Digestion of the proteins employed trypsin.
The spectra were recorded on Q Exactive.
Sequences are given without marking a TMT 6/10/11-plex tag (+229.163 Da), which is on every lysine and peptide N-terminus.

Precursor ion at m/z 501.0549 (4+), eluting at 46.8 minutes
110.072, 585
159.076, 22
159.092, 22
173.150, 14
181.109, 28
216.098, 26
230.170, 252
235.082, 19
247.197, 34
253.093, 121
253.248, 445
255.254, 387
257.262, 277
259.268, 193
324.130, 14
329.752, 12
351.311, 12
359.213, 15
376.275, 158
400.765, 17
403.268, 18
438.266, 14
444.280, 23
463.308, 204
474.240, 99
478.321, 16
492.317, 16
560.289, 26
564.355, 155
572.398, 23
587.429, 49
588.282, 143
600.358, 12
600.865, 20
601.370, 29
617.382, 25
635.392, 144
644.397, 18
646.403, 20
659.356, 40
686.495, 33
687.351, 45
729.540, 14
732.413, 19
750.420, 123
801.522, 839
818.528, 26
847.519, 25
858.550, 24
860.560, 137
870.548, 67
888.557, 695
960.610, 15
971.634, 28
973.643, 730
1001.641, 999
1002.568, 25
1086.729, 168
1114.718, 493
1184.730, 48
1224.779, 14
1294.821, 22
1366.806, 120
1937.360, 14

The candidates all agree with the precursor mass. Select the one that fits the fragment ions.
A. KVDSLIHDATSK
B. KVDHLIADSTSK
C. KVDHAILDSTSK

The answer is A.

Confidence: 99%
Fragment ions: 376.275 y1; 463.308 y2; 564.355 y3; 635.392 y4; 750.420 y5; 587.429 b1; 686.495 b2; 801.522 b3; 888.557 b4; 1001.641 b5; 1114.718 b6; 1366.806 b8; 617.382 y4-H2O; 732.413 y5-H2O; 870.548 b4-H2O; 492.317 b5-H2O²⁺; 860.560 a4; 973.643 a5; 1086.729 a6; 253.093 int(HD); 324.130 int(HDA); 110.072 imm(H); 230.170 intact tag